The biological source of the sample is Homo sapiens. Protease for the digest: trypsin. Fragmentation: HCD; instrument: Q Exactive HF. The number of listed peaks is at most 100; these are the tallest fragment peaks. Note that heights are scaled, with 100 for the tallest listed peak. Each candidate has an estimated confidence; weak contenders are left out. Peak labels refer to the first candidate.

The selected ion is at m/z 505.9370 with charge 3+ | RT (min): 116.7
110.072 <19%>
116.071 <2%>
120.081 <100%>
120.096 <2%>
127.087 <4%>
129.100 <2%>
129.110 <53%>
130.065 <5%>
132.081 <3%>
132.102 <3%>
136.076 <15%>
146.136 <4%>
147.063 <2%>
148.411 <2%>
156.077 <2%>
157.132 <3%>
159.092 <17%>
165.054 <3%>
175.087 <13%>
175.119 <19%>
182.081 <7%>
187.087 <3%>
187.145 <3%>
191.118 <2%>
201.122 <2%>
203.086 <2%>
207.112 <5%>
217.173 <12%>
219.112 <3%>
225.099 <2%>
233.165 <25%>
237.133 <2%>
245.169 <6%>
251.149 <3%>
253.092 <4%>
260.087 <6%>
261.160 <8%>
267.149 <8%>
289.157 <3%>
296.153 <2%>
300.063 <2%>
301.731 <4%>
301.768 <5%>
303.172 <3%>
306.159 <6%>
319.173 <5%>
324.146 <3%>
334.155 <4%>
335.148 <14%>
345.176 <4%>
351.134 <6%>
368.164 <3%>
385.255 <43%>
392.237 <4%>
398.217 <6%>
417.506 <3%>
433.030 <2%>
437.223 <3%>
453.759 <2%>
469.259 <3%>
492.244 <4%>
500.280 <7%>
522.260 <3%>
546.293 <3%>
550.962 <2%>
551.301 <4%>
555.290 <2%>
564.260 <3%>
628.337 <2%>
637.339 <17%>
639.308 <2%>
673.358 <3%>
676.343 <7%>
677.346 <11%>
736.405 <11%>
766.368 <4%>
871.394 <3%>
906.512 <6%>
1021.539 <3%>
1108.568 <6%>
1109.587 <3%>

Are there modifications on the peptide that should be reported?
No, none.

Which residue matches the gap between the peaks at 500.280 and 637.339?
Observed difference: 137.059. Matching residue: histidine (H). Residue mass: 137.059.

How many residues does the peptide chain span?
Number of residues: 13.

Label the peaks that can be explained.
175.119 = y1; 385.255 = y3; 500.280 = y4; 637.339 = y5; 319.173 = y5++; 736.405 = y6; 906.512 = y8; 453.759 = y8++; 1021.539 = y9; 1108.568 = y10; 261.160 = b2; 233.165 = a2; 225.099 = int HD-CO; 237.133 = int VH; 253.092 = int HD; 260.087 = int SDG; 110.072 = immonium H; 120.081 = immonium F

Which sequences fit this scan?
IFFSDGLVHDPLR, 99%

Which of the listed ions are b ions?
b2.

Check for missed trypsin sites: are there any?
No.

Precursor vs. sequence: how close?
The calculated m/z comes out at 505.9367, for an error of +0.7 ppm.

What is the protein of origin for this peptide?
Membrane-associated phosphatidylinositol transfer protein 3 (PITPNM3, Q9BZ71), residues 806 to 818.